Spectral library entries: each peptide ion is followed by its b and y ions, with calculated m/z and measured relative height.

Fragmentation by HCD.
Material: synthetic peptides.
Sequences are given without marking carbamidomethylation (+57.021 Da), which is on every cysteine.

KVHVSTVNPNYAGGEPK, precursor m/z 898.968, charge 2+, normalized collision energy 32
#1 147.113:7% (y_1)
#2 228.171:3% (b_2)
#3 244.166:100% (y_2)
#4 365.230:35% (b_3)
#5 430.230:7% (y_4)
#6 464.298:38% (b_4)
#7 487.251:24% (y_5)
#8 538.796:2% (b_10^2)
#9 551.330:7% (b_5)
#10 558.288:19% (y_6)
#11 620.328:4% (b_11^2)
#12 652.378:8% (b_6)
#13 712.868:3% (b_14^2)
#14 721.352:10% (y_7)
#15 751.446:15% (b_7)
#16 785.386:54% (y_15^2)
#17 834.921:8% (y_16^2)
#18 865.489:27% (b_8)
#19 932.447:57% (y_9)
#20 1046.490:31% (y_10)
#21 1076.585:4% (b_10)
#22 1145.559:13% (y_11)
#23 1239.648:5% (b_11)
#24 1246.606:18% (y_12)
#25 1310.685:6% (b_12)
#26 1333.638:71% (y_13)
#27 1367.707:2% (b_13)
#28 1424.728:3% (b_14)
#29 1432.707:29% (y_14)
#30 1553.771:20% (b_15)
#31 1569.766:5% (y_15)

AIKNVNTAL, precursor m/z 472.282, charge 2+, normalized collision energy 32
#1 132.102:100% (y_1)
#2 185.128:51% (b_2)
#3 203.139:58% (y_2)
#4 304.187:4% (y_3)
#5 313.223:6% (b_3)
#6 320.692:21% (b_6^2)
#7 371.216:34% (b_7^2)
#8 427.266:20% (b_4)
#9 526.335:37% (b_5)
#10 640.378:49% (b_6)
#11 741.425:49% (b_7)
#12 759.436:50% (y_7)
#13 812.462:13% (b_8)

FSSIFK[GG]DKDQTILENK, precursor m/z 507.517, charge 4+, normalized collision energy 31
#1 147.113:11% (y_1)
#2 235.108:19% (b_2)
#3 252.145:7% (y_4^2)
#4 261.156:43% (y_2)
#5 308.687:3% (y_5^2)
#6 322.140:5% (b_3)
#7 390.198:20% (y_3)
#8 435.224:6% (b_4)
#9 503.282:100% (y_4)
#10 531.614:4% (y_12^3)
#11 534.280:3% (b_8^2)
#12 569.309:3% (y_13^3)
#13 589.637:3% (b_14^3)
#14 591.793:2% (b_9^2)
#15 598.320:2% (y_14^3)
#16 602.314:10% (y_10^2)
#17 616.366:21% (y_5)
#18 655.822:3% (b_10^2)
#19 706.346:7% (b_11^2)
#20 717.414:8% (y_6)
#21 723.383:10% (y_11^2)
#22 796.918:20% (y_12^2)
#23 853.460:4% (y_13^2)

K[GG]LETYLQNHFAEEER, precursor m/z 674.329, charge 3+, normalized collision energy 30
#1 175.119:13% (y_1)
#2 304.162:6% (y_2)
#3 356.229:16% (b_2)
#4 433.204:6% (y_3)
#5 459.209:7% (y_7^2)
#6 485.272:11% (b_3)
#7 516.231:3% (y_8^2)
#8 562.247:7% (y_4)
#9 580.260:7% (y_9^2)
#10 586.320:2% (b_4)
#11 621.317:7% (b_9^2)
#12 633.284:27% (y_5)
#13 636.802:17% (y_10^2)
#14 718.334:19% (y_11^2)
#15 749.383:5% (b_5)
#16 768.857:35% (y_12^2)
#17 780.352:31% (y_6)
#18 833.379:100% (y_13^2)
#19 859.413:2% (b_13^2)
#20 862.467:3% (b_6)
#21 889.921:40% (y_14^2)
#22 917.411:12% (y_7)
#23 1031.454:17% (y_8)
#24 1159.513:10% (y_9)

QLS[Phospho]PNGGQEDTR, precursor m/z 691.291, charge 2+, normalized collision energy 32
#1 175.119:12% (y_1)
#2 242.150:16% (b_2)
#3 276.167:99% (y_2)
#4 391.194:27% (y_3)
#5 409.148:17% (b_3)
#6 487.220:32% (y_9^2)
#7 520.236:16% (y_4)
#8 648.295:12% (y_5)
#9 705.316:24% (y_6)
#10 762.338:69% (y_7)
#11 876.381:35% (y_8)
#12 973.433:100% (y_9)
#13 1140.432:9% (y_10)